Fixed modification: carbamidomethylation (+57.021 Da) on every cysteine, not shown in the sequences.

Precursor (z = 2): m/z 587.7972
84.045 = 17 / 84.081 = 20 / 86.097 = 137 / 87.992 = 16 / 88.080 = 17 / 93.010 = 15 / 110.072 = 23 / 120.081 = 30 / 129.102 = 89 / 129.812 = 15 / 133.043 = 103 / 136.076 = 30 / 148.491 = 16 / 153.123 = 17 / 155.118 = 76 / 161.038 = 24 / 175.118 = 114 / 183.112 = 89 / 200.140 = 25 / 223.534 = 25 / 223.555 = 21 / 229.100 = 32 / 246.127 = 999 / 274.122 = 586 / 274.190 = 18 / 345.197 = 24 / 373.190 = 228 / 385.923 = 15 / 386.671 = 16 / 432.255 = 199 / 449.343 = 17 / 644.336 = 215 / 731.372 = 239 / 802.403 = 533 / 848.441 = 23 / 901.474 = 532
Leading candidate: CLVASPDGTVR
Estimated confidence: near certain
Alternatives: none
Modified residues: only the fixed ones; Theoretical neutral mass: 1173.5812 Da; Share of listed intensity explained: 85%; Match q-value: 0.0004; Precursor neutral mass: 1173.580 Da; Stretches of unproven order: C1-L2, P6-D7, G8-T9
Peak assignments:
86.097 Imm-L/I
133.043 a1
175.118 y1
246.127 a2
274.122 b2
274.190 y2
345.197 a3
373.190 b3
432.255 y4
644.336 y6
731.372 y7
802.403 y8
901.474 y9

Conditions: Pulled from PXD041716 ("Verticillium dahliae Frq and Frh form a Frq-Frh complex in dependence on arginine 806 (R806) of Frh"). The sample originates from Verticillium dahliae JR2. Conditions of this sample: strain: JR2; material: mycelium; medium: simulated xylem medium; time: 2 days; extract: GFP pull-down eluate. Digest: trypsin. What were the spectra measured on? Q Exactive HF. Peaks come from MaxQuant's processed lists, in which most multiply charged fragments are given as 1+.